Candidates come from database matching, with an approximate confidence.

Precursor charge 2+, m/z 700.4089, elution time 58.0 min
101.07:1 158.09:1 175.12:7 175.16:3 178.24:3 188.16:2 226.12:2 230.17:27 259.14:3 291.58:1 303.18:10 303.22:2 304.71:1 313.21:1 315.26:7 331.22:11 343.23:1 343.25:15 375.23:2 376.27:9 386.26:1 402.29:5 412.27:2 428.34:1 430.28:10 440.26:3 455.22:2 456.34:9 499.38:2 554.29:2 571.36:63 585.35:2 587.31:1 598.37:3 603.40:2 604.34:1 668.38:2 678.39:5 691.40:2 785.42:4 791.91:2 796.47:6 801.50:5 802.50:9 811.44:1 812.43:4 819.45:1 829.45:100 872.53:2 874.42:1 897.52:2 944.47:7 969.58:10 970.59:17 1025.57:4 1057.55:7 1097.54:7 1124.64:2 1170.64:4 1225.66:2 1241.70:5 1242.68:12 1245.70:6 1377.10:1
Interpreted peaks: 829.45 [y7], 571.36 [b3], 230.17 [whole tag], 343.25 [b1], 456.34 [b2], 944.47 [y8], 1057.55 [y9], 175.12 [y1], 315.26 [a1], 796.47 [b5], 1025.57 [b7], 812.43 [y7-NH3], 259.14 [y2-NH3], 455.22 [internal-PQTQ], 691.40 [prec-H2O++], 1124.64 [b8], 897.52 [b6], 226.12 [internal-PQ], 554.29 [internal-PQTQV], 375.23 [y3], 604.34 [y5], 587.31 [y5-NH3], 158.09 [y1-NH3], 428.34 [a2], 811.44 [y7-H2O], 101.07 [imm Q]
Interpretation: (+229.16)-LIDPQTQVTR
Confidence: 99%
Molecular formula: C58[13C]4H107N16[15N]O19 | Monoisotopic mass: 1398.8034 Da | Intensity explained: 62% | Backbone bonds with an ion: 8 of 9 | Order not shown by the fragments: P4-Q5
Likely interfering peptide: (+229.16)-TVPAPTNLK(+229.16) (2+, m/z 699.94): 376.27 [y1], 430.28 [b2], 598.37 [b4], 603.40 [y3], 801.50 [y5], 872.53 [y6], 969.58 [y7]

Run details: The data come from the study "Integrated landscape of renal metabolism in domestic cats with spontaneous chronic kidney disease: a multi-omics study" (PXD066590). The sample was obtained from Felis catus. Conditions of this sample: material: kidney cortex. Digestion protease: trypsin. Spectrometer: Orbitrap Fusion Lumos.